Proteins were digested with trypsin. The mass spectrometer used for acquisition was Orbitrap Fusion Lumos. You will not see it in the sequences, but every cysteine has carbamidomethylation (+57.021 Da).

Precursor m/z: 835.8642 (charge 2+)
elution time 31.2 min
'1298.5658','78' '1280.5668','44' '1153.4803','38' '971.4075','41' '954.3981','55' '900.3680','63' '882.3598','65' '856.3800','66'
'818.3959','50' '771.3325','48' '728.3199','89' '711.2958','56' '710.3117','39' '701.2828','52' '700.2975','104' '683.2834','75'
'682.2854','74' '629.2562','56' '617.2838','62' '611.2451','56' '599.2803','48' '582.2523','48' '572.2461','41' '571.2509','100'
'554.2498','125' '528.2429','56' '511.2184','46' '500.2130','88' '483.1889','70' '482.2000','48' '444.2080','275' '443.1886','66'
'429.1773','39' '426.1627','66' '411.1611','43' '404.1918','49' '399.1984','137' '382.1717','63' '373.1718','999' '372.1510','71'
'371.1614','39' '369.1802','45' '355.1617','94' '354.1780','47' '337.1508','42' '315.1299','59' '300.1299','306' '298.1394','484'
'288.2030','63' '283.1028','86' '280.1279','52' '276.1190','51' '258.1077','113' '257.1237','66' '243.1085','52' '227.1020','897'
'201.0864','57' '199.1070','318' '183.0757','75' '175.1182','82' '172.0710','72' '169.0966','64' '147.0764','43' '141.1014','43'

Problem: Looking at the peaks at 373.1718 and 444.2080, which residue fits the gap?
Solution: It works out to 71.0362, which fits alanine (A) (residue mass 71.0371).

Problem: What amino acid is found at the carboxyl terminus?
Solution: G (glycine).

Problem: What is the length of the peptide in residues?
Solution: Length: 18 residues.

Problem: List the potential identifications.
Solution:
- GNQVEAEGADAGQAPEAG [99%]

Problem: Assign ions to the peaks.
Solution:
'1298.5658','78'[b14] '1280.5668','44'[?] '1153.4803','38'[?] '971.4075','41'[b10] '954.3981','55'[?] '900.3680','63'[?] '882.3598','65'[?] '856.3800','66'[b9]
'818.3959','50'[?] '771.3325','48'[?] '728.3199','89'[b7] '711.2958','56'[b7-17] '710.3117','39'[b7-18] '701.2828','52'[?] '700.2975','104'[?] '683.2834','75'[?]
'682.2854','74'[?] '629.2562','56'[?] '617.2838','62'[?] '611.2451','56'[?] '599.2803','48'[b6] '582.2523','48'[b6-17] '572.2461','41'[?] '571.2509','100'[?]
'554.2498','125'[?] '528.2429','56'[b5] '511.2184','46'[b5-17] '500.2130','88'[?] '483.1889','70'[?] '482.2000','48'[?] '444.2080','275'[y5] '443.1886','66'[?]
'429.1773','39'[?] '426.1627','66'[?] '411.1611','43'[?] '404.1918','49'[?] '399.1984','137'[b4] '382.1717','63'[b4-17] '373.1718','999'[y4] '372.1510','71'[int. DAGQ]
'371.1614','39'[?] '369.1802','45'[?] '355.1617','94'[y4-18] '354.1780','47'[int. GQAP] '337.1508','42'[?] '315.1299','59'[int. GADA] '300.1299','306'[b3] '298.1394','484'[int. APE]
'288.2030','63'[?] '283.1028','86'[b3-17] '280.1279','52'[int. APE-18] '276.1190','51'[y3] '258.1077','113'[y3-18] '257.1237','66'[int. AGQ] '243.1085','52'[int. NQ] '227.1020','897'[int. PE]
'201.0864','57'[int. EA] '199.1070','318'[int. PE-28] '183.0757','75'[int. EA-18] '175.1182','82'[?] '172.0710','72'[b2] '169.0966','64'[int. AP] '147.0764','43'[y2] '141.1014','43'[int. AP-28]

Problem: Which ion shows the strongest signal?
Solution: The ion y4 accounts for m/z 373.1718: the last 4 residues (PEAG), charge 1+.

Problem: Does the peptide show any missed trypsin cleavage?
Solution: None were missed.